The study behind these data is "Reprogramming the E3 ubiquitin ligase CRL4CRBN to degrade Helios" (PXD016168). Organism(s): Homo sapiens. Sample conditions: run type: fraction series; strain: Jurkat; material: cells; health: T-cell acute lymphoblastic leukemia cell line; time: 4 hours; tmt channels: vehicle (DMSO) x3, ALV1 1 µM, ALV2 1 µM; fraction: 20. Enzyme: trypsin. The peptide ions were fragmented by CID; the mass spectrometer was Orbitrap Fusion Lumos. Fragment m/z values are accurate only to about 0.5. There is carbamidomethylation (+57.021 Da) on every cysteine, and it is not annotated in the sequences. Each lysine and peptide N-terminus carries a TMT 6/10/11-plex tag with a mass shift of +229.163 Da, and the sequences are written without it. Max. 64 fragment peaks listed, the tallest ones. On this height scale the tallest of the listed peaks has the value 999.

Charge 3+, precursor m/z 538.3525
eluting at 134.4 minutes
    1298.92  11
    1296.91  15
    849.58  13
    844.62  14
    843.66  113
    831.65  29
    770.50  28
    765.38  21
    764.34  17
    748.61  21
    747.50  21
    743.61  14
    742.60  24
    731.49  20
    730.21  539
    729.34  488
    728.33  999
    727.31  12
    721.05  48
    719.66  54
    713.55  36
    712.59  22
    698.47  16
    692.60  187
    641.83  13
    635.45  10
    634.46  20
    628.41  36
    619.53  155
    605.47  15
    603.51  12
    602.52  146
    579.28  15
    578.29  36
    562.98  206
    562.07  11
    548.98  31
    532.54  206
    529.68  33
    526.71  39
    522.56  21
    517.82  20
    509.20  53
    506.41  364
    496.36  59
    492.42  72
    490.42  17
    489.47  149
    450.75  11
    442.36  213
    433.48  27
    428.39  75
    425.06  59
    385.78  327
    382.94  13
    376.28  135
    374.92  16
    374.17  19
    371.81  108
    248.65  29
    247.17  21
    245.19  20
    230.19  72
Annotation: y1+ = 376.28, y2+ = 489.47, y3+ = 602.52, y5++ = 548.98, b4++ = 506.41, b5++ = 562.98, b6++ = 619.53, p-H2O+++ = 532.54, y2+ isotope = 490.42, y3+ isotope = 603.51
Best hit: TWHKLIK
Est. probability: 35%
Other possibilities: MAGLPRRIIK (25%)